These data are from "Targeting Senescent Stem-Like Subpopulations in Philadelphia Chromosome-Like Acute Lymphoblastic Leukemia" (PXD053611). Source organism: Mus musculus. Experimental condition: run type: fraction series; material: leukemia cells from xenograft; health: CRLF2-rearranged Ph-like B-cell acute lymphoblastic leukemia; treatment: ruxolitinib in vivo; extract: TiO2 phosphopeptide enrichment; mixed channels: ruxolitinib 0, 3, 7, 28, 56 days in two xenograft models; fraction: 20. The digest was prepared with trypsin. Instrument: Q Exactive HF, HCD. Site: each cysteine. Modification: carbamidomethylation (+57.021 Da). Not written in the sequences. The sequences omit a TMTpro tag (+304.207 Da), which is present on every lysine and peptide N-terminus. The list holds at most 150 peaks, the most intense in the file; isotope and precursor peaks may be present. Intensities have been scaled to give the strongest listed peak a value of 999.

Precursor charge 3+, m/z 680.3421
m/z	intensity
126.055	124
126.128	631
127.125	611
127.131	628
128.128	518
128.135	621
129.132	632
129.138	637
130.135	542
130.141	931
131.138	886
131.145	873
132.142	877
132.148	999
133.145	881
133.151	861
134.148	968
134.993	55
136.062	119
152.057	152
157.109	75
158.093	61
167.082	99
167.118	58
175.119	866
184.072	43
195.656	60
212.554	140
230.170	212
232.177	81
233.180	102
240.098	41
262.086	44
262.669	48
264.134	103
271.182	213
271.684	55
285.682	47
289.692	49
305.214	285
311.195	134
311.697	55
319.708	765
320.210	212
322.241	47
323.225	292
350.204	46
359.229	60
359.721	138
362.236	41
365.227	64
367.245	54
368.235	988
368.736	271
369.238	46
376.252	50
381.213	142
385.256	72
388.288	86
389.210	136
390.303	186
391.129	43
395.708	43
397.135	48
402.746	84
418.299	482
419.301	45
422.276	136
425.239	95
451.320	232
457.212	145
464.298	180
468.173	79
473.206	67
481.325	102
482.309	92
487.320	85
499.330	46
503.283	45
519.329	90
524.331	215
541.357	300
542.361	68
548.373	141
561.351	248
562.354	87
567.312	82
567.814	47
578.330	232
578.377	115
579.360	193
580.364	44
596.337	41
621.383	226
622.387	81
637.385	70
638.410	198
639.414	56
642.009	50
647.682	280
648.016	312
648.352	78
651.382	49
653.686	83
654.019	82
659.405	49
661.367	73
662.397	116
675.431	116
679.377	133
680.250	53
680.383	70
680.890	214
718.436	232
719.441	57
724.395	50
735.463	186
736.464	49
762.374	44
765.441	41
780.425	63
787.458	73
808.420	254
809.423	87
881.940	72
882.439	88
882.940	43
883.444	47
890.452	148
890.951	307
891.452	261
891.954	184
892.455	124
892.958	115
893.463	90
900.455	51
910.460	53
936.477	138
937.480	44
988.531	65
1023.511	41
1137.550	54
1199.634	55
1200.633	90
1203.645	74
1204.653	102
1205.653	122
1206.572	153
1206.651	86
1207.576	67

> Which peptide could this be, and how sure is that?
ICTEQSNS(ph)PPPIRR (confident, 99%)

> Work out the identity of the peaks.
{"126.128": "tag reporter", "127.125": "tag reporter", "127.131": "tag reporter", "128.128": "tag reporter", "128.135": "tag reporter", "129.132": "tag reporter", "129.138": "tag reporter", "130.135": "tag reporter", "130.141": "tag reporter", "131.138": "tag reporter", "131.145": "tag reporter", "132.142": "tag reporter", "132.148": "tag reporter", "133.145": "tag reporter", "133.151": "tag reporter", "134.148": "tag reporter", "157.109": "y1-H2O", "158.093": "y1-NH3", "175.119": "y1", "262.086": "internal CT", "262.669": "y4-NH3++", "271.182": "y4++", "271.684": "y4++ iso1", "305.214": "whole tag", "311.195": "y5-NH3++", "311.697": "y5-NH3++ iso1", "319.708": "y5++", "320.210": "y5++ iso1", "359.721": "y6-NH3++", "367.245": "internal PIR", "368.235": "y6++", "368.736": "y6++ iso1", "369.238": "y6++ iso2", "390.303": "a1", "391.129": "internal CTE", "402.746": "y7-H3PO4++", "418.299": "b1", "419.301": "b1 iso1", "464.298": "internal PPIR", "503.283": "y9-H3PO4++", "524.331": "y4-NH3", "541.357": "y4", "542.361": "y4 iso1", "561.351": "internal PPPIR", "562.354": "internal PPPIR iso1", "567.312": "y10-H3PO4++", "567.814": "y10-H3PO4++ iso1", "578.330": "b2", "621.383": "y5-NH3", "622.387": "y5-NH3 iso1", "638.410": "y5", "639.414": "y5 iso1", "647.682": "prec-H3PO4+++", "648.016": "prec-H3PO4+++ iso1", "648.352": "prec-H3PO4+++ iso2", "651.382": "a3", "661.367": "b3-H2O", "718.436": "y6-NH3", "719.441": "y6-NH3 iso1", "735.463": "y6", "736.464": "y6 iso1", "762.374": "y13-H3PO4++", "780.425": "a4", "808.420": "b4", "809.423": "b4 iso1", "936.477": "b5", "937.480": "b5 iso1", "1023.511": "b6", "1137.550": "b7", "1206.572": "b8-H3PO4", "1207.576": "b8-H3PO4 iso1"}

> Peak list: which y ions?
y1, y4, y5 and y6.

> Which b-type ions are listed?
b1, b2, b4, b5, b6 and b7.

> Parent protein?
Tyrosine-protein phosphatase non-receptor type 14 (Ptpn14, Q62130), residues 307 to 320.

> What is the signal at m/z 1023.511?
m/z 1023.511 corresponds to b6, i.e. the first 6 residues (ICTEQS), charge 1+.